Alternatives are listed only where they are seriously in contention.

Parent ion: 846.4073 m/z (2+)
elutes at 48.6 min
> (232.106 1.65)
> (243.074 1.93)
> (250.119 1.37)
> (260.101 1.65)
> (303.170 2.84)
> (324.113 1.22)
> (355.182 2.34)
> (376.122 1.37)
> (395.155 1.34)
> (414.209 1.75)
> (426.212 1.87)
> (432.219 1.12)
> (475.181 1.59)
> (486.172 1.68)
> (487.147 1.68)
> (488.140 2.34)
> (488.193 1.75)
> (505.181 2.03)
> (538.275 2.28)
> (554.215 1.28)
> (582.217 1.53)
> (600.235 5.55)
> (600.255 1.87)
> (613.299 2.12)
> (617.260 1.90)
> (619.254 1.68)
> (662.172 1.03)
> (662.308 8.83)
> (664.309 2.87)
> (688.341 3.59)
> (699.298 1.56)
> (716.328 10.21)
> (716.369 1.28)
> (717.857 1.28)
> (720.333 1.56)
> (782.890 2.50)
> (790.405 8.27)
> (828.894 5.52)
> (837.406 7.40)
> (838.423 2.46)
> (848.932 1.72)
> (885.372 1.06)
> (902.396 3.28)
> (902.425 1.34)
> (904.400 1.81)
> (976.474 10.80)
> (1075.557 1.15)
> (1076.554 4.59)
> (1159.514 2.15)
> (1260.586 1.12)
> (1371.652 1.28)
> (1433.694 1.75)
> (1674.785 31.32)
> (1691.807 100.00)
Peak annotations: 432.219 = y3 +EQR; 662.308 = y5 +ET; 790.405 = y6 +K; 976.474 = y7 +W; 1075.557 = y8 +V; 538.275 = y8++; 617.260 = b5; 716.328 = b6 +V; 902.396 = b7 +W; 1260.586 = b10 +KET; 414.209 = y3-H2O; 486.172 = b4-H2O; 487.147 = b4-NH3; 600.235 = b5-NH3; 699.298 = b6-NH3; 885.372 = b7-NH3; 837.406 = precursor-H2O++; 1691.807 = precursor
First choice: QMDELVWKETEQR (90%)
Mods: none | Chemical formula: C72H114N20O25S | Calculated monoisotopic mass: 1690.7985 Da | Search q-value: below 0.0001 | Protein's organism: Flavobacterium johnsoniae | Precursor neutral mass: 1690.800 Da | Residues the ladder does not order: Q1-L5, E9-T10, E11-R13

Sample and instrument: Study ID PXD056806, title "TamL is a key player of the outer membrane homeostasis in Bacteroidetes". The sample was taken from Flavobacterium johnsoniae. Sample details: medium: CYE medium. Digestion was done with trypsin. The peptides were measured on timsTOF Pro.